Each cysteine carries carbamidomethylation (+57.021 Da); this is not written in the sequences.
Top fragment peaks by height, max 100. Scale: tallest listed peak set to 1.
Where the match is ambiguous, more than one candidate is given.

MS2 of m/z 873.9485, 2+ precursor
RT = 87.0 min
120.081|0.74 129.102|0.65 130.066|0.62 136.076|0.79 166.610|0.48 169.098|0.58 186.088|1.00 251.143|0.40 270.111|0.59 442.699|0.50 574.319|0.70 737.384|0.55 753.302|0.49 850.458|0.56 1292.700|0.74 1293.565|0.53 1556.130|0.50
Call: GQTPAEAELLYLENAK
Assignment confidence: 0.90
Chemical formula: C77H123N19O27 | Precursor mass error: -0.6 ppm | Intensity explained: 52% | Backbone bonds with an ion: 4 of 15
Fragment ions:
* 129.102 = y1-H2O
* 136.076 = imm Y
* 169.098 = int. PA
* 186.088 = b2
* 270.111 = b3-NH3
* 574.319 = y5
* 737.384 = y6
* 850.458 = y7

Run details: Enzyme used for proteolysis: trypsin. MS/MS acquired on Q Exactive HF.